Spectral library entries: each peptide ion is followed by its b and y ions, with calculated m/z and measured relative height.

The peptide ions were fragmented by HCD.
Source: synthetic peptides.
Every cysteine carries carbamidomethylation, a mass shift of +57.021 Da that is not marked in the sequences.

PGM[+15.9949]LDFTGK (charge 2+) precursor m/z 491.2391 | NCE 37
147.113 [100%] <y1>
155.081 [95%] <b2>
204.134 [94%] <y2>
302.117 [51%] <b3>
305.182 [73%] <y3>
415.201 [20%] <b4>
452.250 [61%] <y4>
530.228 [32%] <b5>
567.277 [42%] <y5>
680.361 [45%] <y6>
827.397 [11%] <y7>
884.418 [56%] <y8>

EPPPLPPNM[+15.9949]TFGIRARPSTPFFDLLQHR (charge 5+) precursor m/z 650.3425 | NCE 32
175.119 [57%] <y1>
220.622 [4%] <y3++>
227.103 [39%] <b2>
277.164 [24%] <y4++>
312.178 [34%] <y2>
324.155 [10%] <b3>
333.706 [26%] <y5++>
391.219 [6%] <y6++>
440.236 [100%] <y3>
464.754 [7%] <y7++>
553.320 [59%] <y4>
631.345 [5%] <b6>
666.405 [29%] <y5>
720.060 [4%] <y18+++>
728.398 [16%] <b7>
729.380 [8%] <y12++>
753.743 [11%] <y19+++>
781.432 [19%] <y6>
802.755 [11%] <y20+++>
840.769 [15%] <y21+++>
873.120 [47%] <y22+++>
905.471 [69%] <y23+++>
928.500 [10%] <y7>
943.166 [7%] <y24+++>
975.517 [23%] <y25+++>

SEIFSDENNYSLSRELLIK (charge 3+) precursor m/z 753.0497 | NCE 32
147.113 [49%] <y1>
217.082 [30%] <b2>
260.197 [39%] <y2>
330.166 [19%] <b3>
373.281 [19%] <y3>
477.234 [3%] <b4>
486.365 [9%] <y4>
529.832 [7%] <y9++>
668.385 [10%] <y11++>
725.407 [28%] <y12++>
771.509 [4%] <y6>
789.928 [39%] <y13++>
847.441 [31%] <y14++>
858.541 [13%] <y7>
886.392 [7%] <b15++>
890.957 [100%] <y15++>
964.492 [83%] <y16++>
971.625 [10%] <y8>
1058.657 [26%] <y9>
1221.720 [11%] <y10>
1335.763 [6%] <y11>
1449.806 [8%] <y12>

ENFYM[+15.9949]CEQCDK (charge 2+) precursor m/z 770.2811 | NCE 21
147.113 [18%] <y1>
244.093 [51%] <b2>
262.140 [25%] <y2>
391.161 [38%] <b3>
422.170 [61%] <y3>
493.672 [9%] <y7++>
550.229 [32%] <y4>
554.225 [17%] <b4>
575.204 [53%] <y8++>
648.738 [88%] <y9++>
679.272 [31%] <y5>
701.260 [18%] <b5>
705.760 [12%] <y10++>
839.302 [100%] <y6>
986.338 [85%] <y7>
1149.401 [74%] <y8>
1296.469 [18%] <y9>

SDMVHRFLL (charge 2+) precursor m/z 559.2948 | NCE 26
132.102 [20%] <y1>
203.066 [14%] <b2>
245.186 [33%] <y2>
334.107 [48%] <b3>
343.211 [19%] <y5++>
363.671 [10%] <b6++>
392.745 [10%] <y6++>
433.175 [9%] <b4>
437.205 [46%] <b7++>
458.265 [42%] <y7++>
493.747 [68%] <b8++>
515.779 [13%] <y8++>
548.355 [28%] <y4>
570.234 [12%] <b5>
685.414 [100%] <y5>
726.335 [14%] <b6>
784.483 [38%] <y6>
873.404 [17%] <b7>
915.523 [10%] <y7>

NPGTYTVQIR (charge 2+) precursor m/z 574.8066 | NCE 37
175.119 [99%] <y1>
212.103 [22%] <b2>
269.124 [8%] <b3>
288.203 [15%] <y2>
416.262 [20%] <y3>
515.330 [33%] <y4>
616.378 [100%] <y5>
779.441 [77%] <y6>
880.489 [48%] <y7>
937.510 [69%] <y8>

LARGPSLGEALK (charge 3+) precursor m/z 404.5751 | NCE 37
147.113 [97%] <y1>
185.128 [11%] <b2>
199.629 [4%] <b4++>
248.156 [2%] <b5++>
260.197 [52%] <y2>
291.672 [2%] <b6++>
331.234 [44%] <y3>
341.230 [29%] <b3>
398.251 [32%] <b4>
460.277 [11%] <y4>
495.304 [3%] <b5>
514.298 [3%] <y10++>
517.298 [79%] <y5>
549.817 [14%] <y11++>
582.336 [100%] <b6>
630.382 [11%] <y6>
695.420 [2%] <b7>
717.414 [9%] <y7>
752.441 [8%] <b8>
871.488 [3%] <y9>
881.484 [9%] <b9>
952.521 [6%] <b10>

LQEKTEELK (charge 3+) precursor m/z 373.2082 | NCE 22
147.113 [17%] <y1>
242.150 [29%] <b2>
260.197 [39%] <y2>
300.671 [1%] <b5++>
310.169 [4%] <y5++>
365.193 [2%] <b6++>
371.193 [1%] <b3>
374.216 [13%] <y6++>
389.239 [8%] <y3>
438.737 [84%] <y7++>
486.256 [4%] <b8++>
502.767 [100%] <y8++>
518.282 [12%] <y4>
619.330 [27%] <y5>
747.425 [7%] <y6>
858.420 [7%] <b7>
876.467 [1%] <y7>

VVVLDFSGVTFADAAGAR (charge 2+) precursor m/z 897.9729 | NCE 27
199.144 [71%] <b2>
298.213 [66%] <b3>
445.252 [16%] <y5>
631.316 [19%] <y7>
778.384 [23%] <y8>
879.432 [100%] <y9>
978.500 [25%] <y10>
1035.522 [82%] <y11>
1122.554 [73%] <y12>
1269.622 [55%] <y13>
1384.649 [75%] <y14>
1497.733 [40%] <y15>

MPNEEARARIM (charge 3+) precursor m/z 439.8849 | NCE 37
150.058 [6%] <y1>
263.142 [3%] <y2>
359.213 [20%] <y6++>
423.734 [11%] <y7++>
488.256 [15%] <y8++>
490.281 [12%] <y4>
545.277 [74%] <y9++>
593.803 [100%] <y10++>

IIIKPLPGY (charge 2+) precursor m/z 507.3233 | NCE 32
182.081 [24%] <y1>
227.175 [40%] <b2>
239.103 [4%] <y2>
336.155 [100%] <y3>
340.259 [3%] <b3>
449.239 [4%] <y4>
546.292 [49%] <y5>
565.407 [9%] <b5>
674.387 [27%] <y6>
678.491 [14%] <b6>
787.471 [85%] <y7>
832.565 [7%] <b8>
900.555 [15%] <y8>

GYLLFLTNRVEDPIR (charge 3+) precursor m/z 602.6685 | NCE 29
175.119 [5%] <y1>
221.092 [30%] <b2>
288.203 [1%] <y2>
334.176 [37%] <b3>
385.256 [51%] <y3>
442.751 [1%] <y7++>
447.260 [5%] <b4>
499.773 [4%] <y8++>
500.283 [5%] <y4>
539.806 [1%] <b9++>
550.296 [18%] <y9++>
594.329 [2%] <b5>
606.838 [34%] <y10++>
629.325 [3%] <y5>
680.373 [100%] <y11++>
707.413 [1%] <b6>
711.375 [1%] <b12++>
728.394 [4%] <y6>
736.915 [71%] <y12++>
793.457 [32%] <y13++>

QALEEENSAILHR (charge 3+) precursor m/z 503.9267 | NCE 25
156.593 [1%] <y2++>
175.119 [15%] <y1>
200.103 [14%] <b2>
213.135 [9%] <y3++>
269.677 [14%] <y4++>
305.195 [8%] <y5++>
312.178 [28%] <y2>
313.187 [8%] <b3>
348.711 [13%] <y6++>
405.733 [18%] <y7++>
425.262 [68%] <y3>
442.230 [2%] <b4>
470.254 [39%] <y8++>
534.775 [96%] <y9++>
538.346 [66%] <y4>
571.272 [4%] <b5>
599.297 [100%] <y10++>
609.383 [32%] <y5>
655.839 [64%] <y11++>
668.331 [1%] <b12++>
691.357 [16%] <y12++>
696.415 [21%] <y6>
700.315 [4%] <b6>
810.458 [9%] <y7>
814.358 [4%] <b7>
901.390 [1%] <b8>
939.501 [4%] <y8>
972.427 [3%] <b9>
1068.543 [3%] <y9>
1085.511 [1%] <b10>
1197.586 [1%] <y10>

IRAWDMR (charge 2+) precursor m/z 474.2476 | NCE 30
175.119 [24%] <y1>
270.192 [4%] <b2>
306.159 [100%] <y2>
642.336 [80%] <b5>
678.303 [9%] <y5>